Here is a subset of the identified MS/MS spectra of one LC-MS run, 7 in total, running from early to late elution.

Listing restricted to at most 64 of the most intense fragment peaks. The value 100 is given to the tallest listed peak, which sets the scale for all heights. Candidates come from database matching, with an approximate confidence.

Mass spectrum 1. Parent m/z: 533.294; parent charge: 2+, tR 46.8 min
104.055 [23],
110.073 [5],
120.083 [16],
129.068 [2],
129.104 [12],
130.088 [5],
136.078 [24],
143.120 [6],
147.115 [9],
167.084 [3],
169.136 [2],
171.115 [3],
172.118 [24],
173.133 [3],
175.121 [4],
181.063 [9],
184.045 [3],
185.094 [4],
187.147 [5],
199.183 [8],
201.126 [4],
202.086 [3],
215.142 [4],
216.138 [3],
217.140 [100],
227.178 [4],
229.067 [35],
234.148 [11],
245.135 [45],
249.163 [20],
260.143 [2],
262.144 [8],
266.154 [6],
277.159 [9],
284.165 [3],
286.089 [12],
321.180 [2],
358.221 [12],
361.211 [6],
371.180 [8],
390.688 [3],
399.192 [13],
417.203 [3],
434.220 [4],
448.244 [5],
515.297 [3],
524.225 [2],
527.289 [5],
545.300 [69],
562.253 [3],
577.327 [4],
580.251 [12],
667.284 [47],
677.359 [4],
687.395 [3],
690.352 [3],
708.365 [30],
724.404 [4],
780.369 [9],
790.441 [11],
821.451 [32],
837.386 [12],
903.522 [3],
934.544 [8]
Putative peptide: MLLYPSVDK
Conf.: 0.99
Calculated monoisotopic mass: 1064.5576 Da | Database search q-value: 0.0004
Fragment annotation:
104.055 [23] "M immonium",
110.073 [5] "none",
120.083 [16] "none",
129.068 [2] "none",
129.104 [12] "y1-H2O",
130.088 [5] "y1-NH3",
136.078 [24] "Y immonium",
143.120 [6] "none",
147.115 [9] "y1",
167.084 [3] "int PS-H2O",
169.136 [2] "none",
171.115 [3] "none",
172.118 [24] "none",
173.133 [3] "none",
175.121 [4] "none",
181.063 [9] "none",
184.045 [3] "none",
185.094 [4] "int PS",
187.147 [5] "none",
199.183 [8] "int LL-CO",
201.126 [4] "none",
202.086 [3] "none",
215.142 [4] "none",
216.138 [3] "none",
217.140 [100] "a2",
227.178 [4] "int LL",
229.067 [35] "none",
234.148 [11] "none",
245.135 [45] "b2",
249.163 [20] "int LY-CO",
260.143 [2] "none",
262.144 [8] "y2",
266.154 [6] "int PSV-H2O",
277.159 [9] "int LY",
284.165 [3] "int PSV",
286.089 [12] "none",
321.180 [2] "none",
358.221 [12] "b3",
361.211 [6] "y3",
371.180 [8] "none",
390.688 [3] "none",
399.192 [13] "int PSVD",
417.203 [3] "none",
434.220 [4] "none",
448.244 [5] "y4",
515.297 [3] "none",
524.225 [2] "none",
527.289 [5] "y5-H2O",
545.300 [69] "y5",
562.253 [3] "none",
577.327 [4] "none",
580.251 [12] "none",
667.284 [47] "none",
677.359 [4] "none",
687.395 [3] "none",
690.352 [3] "y6-H2O",
708.365 [30] "y6",
724.404 [4] "none",
780.369 [9] "none",
790.441 [11] "none",
821.451 [32] "y7",
837.386 [12] "none",
903.522 [3] "none",
934.544 [8] "y8"

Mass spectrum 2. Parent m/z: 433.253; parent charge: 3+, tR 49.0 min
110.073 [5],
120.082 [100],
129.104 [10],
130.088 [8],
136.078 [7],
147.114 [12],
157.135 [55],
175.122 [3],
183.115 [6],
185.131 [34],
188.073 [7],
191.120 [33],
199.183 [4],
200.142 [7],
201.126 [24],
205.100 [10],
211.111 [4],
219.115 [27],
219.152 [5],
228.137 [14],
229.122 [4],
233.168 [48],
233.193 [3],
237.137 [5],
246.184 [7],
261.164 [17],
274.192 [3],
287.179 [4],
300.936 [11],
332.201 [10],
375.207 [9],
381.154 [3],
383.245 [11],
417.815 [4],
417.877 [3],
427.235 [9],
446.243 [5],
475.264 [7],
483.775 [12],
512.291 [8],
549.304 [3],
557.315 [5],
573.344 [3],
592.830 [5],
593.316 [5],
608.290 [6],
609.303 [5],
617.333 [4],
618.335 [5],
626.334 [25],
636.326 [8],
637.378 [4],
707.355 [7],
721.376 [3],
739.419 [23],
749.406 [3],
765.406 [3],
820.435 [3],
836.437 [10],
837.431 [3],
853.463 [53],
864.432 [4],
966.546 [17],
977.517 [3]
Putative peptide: LAFLNLNEHVK
Conf.: 0.99
Calculated monoisotopic mass: 1296.7190 Da | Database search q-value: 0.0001
Fragment annotation:
110.073 [5] "H immonium",
120.082 [100] "F immonium",
129.104 [10] "y1-H2O",
130.088 [8] "y1-NH3",
136.078 [7] "none",
147.114 [12] "y1",
157.135 [55] "a2",
175.122 [3] "none",
183.115 [6] "none",
185.131 [34] "b2",
188.073 [7] "none",
191.120 [33] "int AF-CO",
199.183 [4] "none",
200.142 [7] "int LN-CO",
201.126 [24] "none",
205.100 [10] "none",
211.111 [4] "none",
219.115 [27] "int AF",
219.152 [5] "none",
228.137 [14] "int LN",
229.122 [4] "none",
233.168 [48] "int FL-CO",
233.193 [3] "none",
237.137 [5] "int HV",
246.184 [7] "y2",
261.164 [17] "int FL",
274.192 [3] "none",
287.179 [4] "none",
300.936 [11] "none",
332.201 [10] "b3",
375.207 [9] "int FLN",
381.154 [3] "int NEH",
383.245 [11] "y3",
417.815 [4] "none",
417.877 [3] "none",
427.235 [9] "y7(2+)",
446.243 [5] "int AFLN",
475.264 [7] "y8-NH3(2+)",
483.775 [12] "y8(2+)",
512.291 [8] "y4",
549.304 [3] "none",
557.315 [5] "y9(2+)",
573.344 [3] "none",
592.830 [5] "y10(2+)",
593.316 [5] "none",
608.290 [6] "none",
609.303 [5] "y5-NH3",
617.333 [4] "none",
618.335 [5] "none",
626.334 [25] "y5",
636.326 [8] "none",
637.378 [4] "none",
707.355 [7] "none",
721.376 [3] "none",
739.419 [23] "y6",
749.406 [3] "none",
765.406 [3] "none",
820.435 [3] "none",
836.437 [10] "y7-NH3",
837.431 [3] "none",
853.463 [53] "y7",
864.432 [4] "none",
966.546 [17] "y8",
977.517 [3] "none"

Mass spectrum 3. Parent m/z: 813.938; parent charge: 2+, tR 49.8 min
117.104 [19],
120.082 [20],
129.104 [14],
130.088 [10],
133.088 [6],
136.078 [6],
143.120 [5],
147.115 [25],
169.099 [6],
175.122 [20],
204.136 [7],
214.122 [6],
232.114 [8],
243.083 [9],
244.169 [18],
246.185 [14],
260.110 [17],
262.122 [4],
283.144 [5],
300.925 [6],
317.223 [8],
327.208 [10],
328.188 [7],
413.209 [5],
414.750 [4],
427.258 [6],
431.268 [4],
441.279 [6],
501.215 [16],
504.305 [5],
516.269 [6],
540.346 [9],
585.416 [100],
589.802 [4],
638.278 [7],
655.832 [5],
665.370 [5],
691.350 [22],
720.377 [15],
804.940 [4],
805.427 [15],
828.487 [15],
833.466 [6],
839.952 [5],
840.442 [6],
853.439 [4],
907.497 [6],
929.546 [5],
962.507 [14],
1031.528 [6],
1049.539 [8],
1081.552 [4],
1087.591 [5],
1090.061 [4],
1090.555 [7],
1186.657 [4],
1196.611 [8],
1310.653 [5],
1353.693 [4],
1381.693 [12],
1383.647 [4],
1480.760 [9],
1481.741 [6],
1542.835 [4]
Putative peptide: RYAITDLESFNAVK
Conf.: 0.99
Calculated monoisotopic mass: 1625.8413 Da | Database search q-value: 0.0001
Fragment annotation:
117.104 [19] "none",
120.082 [20] "F immonium",
129.104 [14] "y1-H2O",
130.088 [10] "y1-NH3",
133.088 [6] "none",
136.078 [6] "Y immonium",
143.120 [5] "none",
147.115 [25] "y1",
169.099 [6] "none",
175.122 [20] "none",
204.136 [7] "none",
214.122 [6] "none",
232.114 [8] "none",
243.083 [9] "none",
244.169 [18] "none",
246.185 [14] "y2",
260.110 [17] "none",
262.122 [4] "none",
283.144 [5] "none",
300.925 [6] "none",
317.223 [8] "y3",
327.208 [10] "none",
328.188 [7] "none",
413.209 [5] "none",
414.750 [4] "none",
427.258 [6] "none",
431.268 [4] "y4",
441.279 [6] "none",
501.215 [16] "none",
504.305 [5] "b4",
516.269 [6] "b9-H2O(2+)",
540.346 [9] "none",
585.416 [100] "none",
589.802 [4] "b10-H2O(2+)",
638.278 [7] "none",
655.832 [5] "b11(2+)",
665.370 [5] "y6",
691.350 [22] "b12(2+)",
720.377 [15] "b6",
804.940 [4] "precursor-H2O(2+)",
805.427 [15] "precursor-NH3(2+)",
828.487 [15] "none",
833.466 [6] "b7",
839.952 [5] "none",
840.442 [6] "none",
853.439 [4] "none",
907.497 [6] "y8",
929.546 [5] "none",
962.507 [14] "b8",
1031.528 [6] "b9-H2O",
1049.539 [8] "b9",
1081.552 [4] "none",
1087.591 [5] "none",
1090.061 [4] "none",
1090.555 [7] "none",
1186.657 [4] "none",
1196.611 [8] "b10",
1310.653 [5] "b11",
1353.693 [4] "a12",
1381.693 [12] "b12",
1383.647 [4] "none",
1480.760 [9] "b13",
1481.741 [6] "none",
1542.835 [4] "none"

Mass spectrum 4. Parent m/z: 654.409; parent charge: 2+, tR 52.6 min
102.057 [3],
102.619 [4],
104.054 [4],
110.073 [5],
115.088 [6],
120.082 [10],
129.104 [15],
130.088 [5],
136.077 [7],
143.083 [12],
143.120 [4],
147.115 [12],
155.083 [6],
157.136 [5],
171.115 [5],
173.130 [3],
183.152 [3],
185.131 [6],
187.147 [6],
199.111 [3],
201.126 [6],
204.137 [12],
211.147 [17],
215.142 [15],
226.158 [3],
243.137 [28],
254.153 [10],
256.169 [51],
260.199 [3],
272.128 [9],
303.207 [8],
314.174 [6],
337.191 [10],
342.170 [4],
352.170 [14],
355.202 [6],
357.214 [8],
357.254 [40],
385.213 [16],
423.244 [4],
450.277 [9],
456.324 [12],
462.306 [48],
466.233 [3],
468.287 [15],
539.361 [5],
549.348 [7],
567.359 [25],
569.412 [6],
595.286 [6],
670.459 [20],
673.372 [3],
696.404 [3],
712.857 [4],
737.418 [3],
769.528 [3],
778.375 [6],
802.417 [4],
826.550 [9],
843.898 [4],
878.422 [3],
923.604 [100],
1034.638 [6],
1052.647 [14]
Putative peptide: AAIEPGVTIVPLK
Conf.: 0.99
Calculated monoisotopic mass: 1306.7860 Da | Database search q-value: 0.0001
Fragment annotation:
102.057 [3] "E immonium",
102.619 [4] "none",
104.054 [4] "none",
110.073 [5] "none",
115.088 [6] "a2",
120.082 [10] "none",
129.104 [15] "y1-H2O",
130.088 [5] "y1-NH3",
136.077 [7] "none",
143.083 [12] "b2",
143.120 [4] "none",
147.115 [12] "y1",
155.083 [6] "int PG",
157.136 [5] "int AI-CO",
171.115 [5] "none",
173.130 [3] "int VT-CO",
183.152 [3] "int PL-CO",
185.131 [6] "int AI",
187.147 [6] "int TI-CO",
199.111 [3] "none",
201.126 [6] "int VT",
204.137 [12] "none",
211.147 [17] "int PL",
215.142 [15] "int TI",
226.158 [3] "none",
243.137 [28] "int IE",
254.153 [10] "int PGV",
256.169 [51] "b3",
260.199 [3] "y2",
272.128 [9] "none",
303.207 [8] "none",
314.174 [6] "int AIE",
337.191 [10] "none",
342.170 [4] "none",
352.170 [14] "none",
355.202 [6] "int PGVT",
357.214 [8] "none",
357.254 [40] "y3",
385.213 [16] "b4",
423.244 [4] "none",
450.277 [9] "none",
456.324 [12] "y4",
462.306 [48] "y9(2+)",
466.233 [3] "none",
468.287 [15] "int PGVTI",
539.361 [5] "none",
549.348 [7] "none",
567.359 [25] "int PGVTIV",
569.412 [6] "y5",
595.286 [6] "none",
670.459 [20] "y6",
673.372 [3] "none",
696.404 [3] "none",
712.857 [4] "none",
737.418 [3] "none",
769.528 [3] "y7",
778.375 [6] "none",
802.417 [4] "none",
826.550 [9] "y8",
843.898 [4] "none",
878.422 [3] "none",
923.604 [100] "y9",
1034.638 [6] "y10-H2O",
1052.647 [14] "y10"

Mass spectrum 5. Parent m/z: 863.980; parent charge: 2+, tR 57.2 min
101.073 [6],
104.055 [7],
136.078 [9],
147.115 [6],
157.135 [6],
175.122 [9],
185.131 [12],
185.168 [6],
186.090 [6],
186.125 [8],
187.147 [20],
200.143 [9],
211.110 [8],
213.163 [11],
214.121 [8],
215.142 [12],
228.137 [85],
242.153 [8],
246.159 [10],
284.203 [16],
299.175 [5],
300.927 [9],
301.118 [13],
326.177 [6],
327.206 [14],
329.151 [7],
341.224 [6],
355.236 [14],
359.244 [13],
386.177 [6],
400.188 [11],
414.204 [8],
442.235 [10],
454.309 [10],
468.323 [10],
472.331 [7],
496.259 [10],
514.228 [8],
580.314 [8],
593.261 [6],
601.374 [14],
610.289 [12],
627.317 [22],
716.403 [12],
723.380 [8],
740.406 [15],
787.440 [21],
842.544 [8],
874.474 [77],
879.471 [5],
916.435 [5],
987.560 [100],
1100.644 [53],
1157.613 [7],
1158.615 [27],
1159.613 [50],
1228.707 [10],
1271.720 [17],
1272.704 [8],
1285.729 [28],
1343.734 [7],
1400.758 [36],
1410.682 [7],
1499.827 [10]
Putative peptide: INVDGQILSADEILAR
Conf.: 0.99
Calculated monoisotopic mass: 1725.9261 Da | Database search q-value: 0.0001
Fragment annotation:
101.073 [6] "Q immonium",
104.055 [7] "none",
136.078 [9] "none",
147.115 [6] "none",
157.135 [6] "int LA-CO",
175.122 [9] "y1",
185.131 [12] "int LA",
185.168 [6] "none",
186.090 [6] "int GQ",
186.125 [8] "int NV-CO",
187.147 [20] "none",
200.143 [9] "a2",
211.110 [8] "b2-NH3",
213.163 [11] "none",
214.121 [8] "int NV",
215.142 [12] "none",
228.137 [85] "b2",
242.153 [8] "int QI",
246.159 [10] "y2",
284.203 [16] "none",
299.175 [5] "int GQI",
300.927 [9] "none",
301.118 [13] "int DGQ",
326.177 [6] "none",
327.206 [14] "b3",
329.151 [7] "int NVD",
341.224 [6] "none",
355.236 [14] "int QIL",
359.244 [13] "y3",
386.177 [6] "none",
400.188 [11] "int VDGQ",
414.204 [8] "int DGQI",
442.235 [10] "b4",
454.309 [10] "none",
468.323 [10] "none",
472.331 [7] "y4",
496.259 [10] "none",
514.228 [8] "none",
580.314 [8] "none",
593.261 [6] "none",
601.374 [14] "y5",
610.289 [12] "b6-NH3",
627.317 [22] "b6",
716.403 [12] "y6",
723.380 [8] "b7-NH3",
740.406 [15] "b7",
787.440 [21] "y7",
842.544 [8] "none",
874.474 [77] "y8",
879.471 [5] "none",
916.435 [5] "none",
987.560 [100] "y9",
1100.644 [53] "y10",
1157.613 [7] "none",
1158.615 [27] "none",
1159.613 [50] "none",
1228.707 [10] "y11",
1271.720 [17] "none",
1272.704 [8] "none",
1285.729 [28] "y12",
1343.734 [7] "none",
1400.758 [36] "y13",
1410.682 [7] "none",
1499.827 [10] "y14"

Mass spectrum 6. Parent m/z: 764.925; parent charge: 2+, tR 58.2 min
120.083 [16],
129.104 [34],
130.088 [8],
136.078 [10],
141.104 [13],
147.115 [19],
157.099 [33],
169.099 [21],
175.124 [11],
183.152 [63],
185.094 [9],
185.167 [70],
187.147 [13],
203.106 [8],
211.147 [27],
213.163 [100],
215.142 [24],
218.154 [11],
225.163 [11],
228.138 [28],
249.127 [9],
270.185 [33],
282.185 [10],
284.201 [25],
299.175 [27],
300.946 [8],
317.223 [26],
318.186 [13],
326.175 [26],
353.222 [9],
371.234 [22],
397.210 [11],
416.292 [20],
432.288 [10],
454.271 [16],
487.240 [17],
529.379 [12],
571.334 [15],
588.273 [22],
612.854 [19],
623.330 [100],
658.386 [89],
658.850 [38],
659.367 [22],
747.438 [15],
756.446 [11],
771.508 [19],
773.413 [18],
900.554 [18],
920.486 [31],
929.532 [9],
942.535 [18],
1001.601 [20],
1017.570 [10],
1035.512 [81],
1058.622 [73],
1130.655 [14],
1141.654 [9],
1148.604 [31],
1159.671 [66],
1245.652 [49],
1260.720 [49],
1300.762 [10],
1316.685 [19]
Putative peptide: LVAPIDFDPETLAK
Conf.: 0.99
Calculated monoisotopic mass: 1527.8185 Da | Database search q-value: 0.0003
Fragment annotation:
120.083 [16] "F immonium",
129.104 [34] "y1-H2O",
130.088 [8] "y1-NH3",
136.078 [10] "none",
141.104 [13] "int AP-CO",
147.115 [19] "y1",
157.099 [33] "none",
169.099 [21] "int AP",
175.124 [11] "none",
183.152 [63] "int PI-CO",
185.094 [9] "none",
185.167 [70] "a2",
187.147 [13] "int TL-CO",
203.106 [8] "none",
211.147 [27] "int PI",
213.163 [100] "b2",
215.142 [24] "int TL",
218.154 [11] "y2",
225.163 [11] "none",
228.138 [28] "none",
249.127 [9] "none",
270.185 [33] "none",
282.185 [10] "int API",
284.201 [25] "b3",
299.175 [27] "none",
300.946 [8] "none",
317.223 [26] "none",
318.186 [13] "none",
326.175 [26] "int PID",
353.222 [9] "none",
371.234 [22] "none",
397.210 [11] "none",
416.292 [20] "none",
432.288 [10] "y4",
454.271 [16] "none",
487.240 [17] "none",
529.379 [12] "none",
571.334 [15] "none",
588.273 [22] "int PIDFD",
612.854 [19] "none",
623.330 [100] "y11(2+)",
658.386 [89] "y6",
658.850 [38] "y12(2+)",
659.367 [22] "none",
747.438 [15] "none",
756.446 [11] "b7",
771.508 [19] "none",
773.413 [18] "y7",
900.554 [18] "none",
920.486 [31] "y8",
929.532 [9] "none",
942.535 [18] "none",
1001.601 [20] "none",
1017.570 [10] "none",
1035.512 [81] "y9",
1058.622 [73] "none",
1130.655 [14] "none",
1141.654 [9] "none",
1148.604 [31] "y10",
1159.671 [66] "none",
1245.652 [49] "y11",
1260.720 [49] "none",
1300.762 [10] "none",
1316.685 [19] "y12"
Probably co-isolated: GVLTTGTEIEIVGLK [z=2] - b2 157.099, b3 270.185, y3 317.223, b4 371.234, y4 416.292, y5 529.379, y7 771.508, y8 900.554, y9 1001.601, y10 1058.622, y11 1159.671, y12 1260.720

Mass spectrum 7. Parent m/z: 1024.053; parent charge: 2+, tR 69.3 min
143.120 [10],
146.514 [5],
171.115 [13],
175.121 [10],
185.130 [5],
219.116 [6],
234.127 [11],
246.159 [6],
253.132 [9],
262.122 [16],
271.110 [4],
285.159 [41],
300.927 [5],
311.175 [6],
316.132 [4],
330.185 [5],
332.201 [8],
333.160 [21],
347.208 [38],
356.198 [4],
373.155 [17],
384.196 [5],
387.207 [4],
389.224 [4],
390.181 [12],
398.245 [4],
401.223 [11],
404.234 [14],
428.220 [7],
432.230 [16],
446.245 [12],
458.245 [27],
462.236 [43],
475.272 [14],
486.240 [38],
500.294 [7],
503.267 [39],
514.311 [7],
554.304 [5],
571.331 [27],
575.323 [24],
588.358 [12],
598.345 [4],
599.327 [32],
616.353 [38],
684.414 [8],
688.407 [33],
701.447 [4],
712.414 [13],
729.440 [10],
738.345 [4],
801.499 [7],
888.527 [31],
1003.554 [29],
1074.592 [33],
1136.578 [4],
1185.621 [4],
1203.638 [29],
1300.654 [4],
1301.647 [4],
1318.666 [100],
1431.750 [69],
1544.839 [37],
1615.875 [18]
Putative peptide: GLNFALIDEADSILIDTAR
Conf.: 0.99
Calculated monoisotopic mass: 2046.0633 Da | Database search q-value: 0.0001
Fragment annotation:
143.120 [10] "a2",
146.514 [5] "none",
171.115 [13] "b2",
175.121 [10] "y1",
185.130 [5] "int AL",
219.116 [6] "int FA",
234.127 [11] "int NF-CO",
246.159 [6] "y2",
253.132 [9] "none",
262.122 [16] "int NF",
271.110 [4] "none",
285.159 [41] "b3",
300.927 [5] "none",
311.175 [6] "none",
316.132 [4] "none",
330.185 [5] "y3-NH3",
332.201 [8] "int FAL",
333.160 [21] "int NFA",
347.208 [38] "y3",
356.198 [4] "none",
373.155 [17] "none",
384.196 [5] "none",
387.207 [4] "none",
389.224 [4] "none",
390.181 [12] "none",
398.245 [4] "none",
401.223 [11] "none",
404.234 [14] "a4",
428.220 [7] "none",
432.230 [16] "b4",
446.245 [12] "int LNFA",
458.245 [27] "none",
462.236 [43] "y4",
475.272 [14] "a5",
486.240 [38] "b5-NH3",
500.294 [7] "none",
503.267 [39] "b5",
514.311 [7] "none",
554.304 [5] "none",
571.331 [27] "none",
575.323 [24] "y5",
588.358 [12] "a6",
598.345 [4] "b6-H2O",
599.327 [32] "b6-NH3",
616.353 [38] "b6",
684.414 [8] "none",
688.407 [33] "y6",
701.447 [4] "a7",
712.414 [13] "b7-NH3",
729.440 [10] "b7",
738.345 [4] "none",
801.499 [7] "y7",
888.527 [31] "y8",
1003.554 [29] "y9",
1074.592 [33] "y10",
1136.578 [4] "none",
1185.621 [4] "y11-H2O",
1203.638 [29] "y11",
1300.654 [4] "y12-H2O",
1301.647 [4] "y12-NH3",
1318.666 [100] "y12",
1431.750 [69] "y13",
1544.839 [37] "y14",
1615.875 [18] "y15"

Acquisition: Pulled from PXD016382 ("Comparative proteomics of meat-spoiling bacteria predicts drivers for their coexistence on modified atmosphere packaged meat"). Proteins were subjected to digestion with trypsin. Recorded with HCD fragmentation (instrument: Q Exactive HF-X).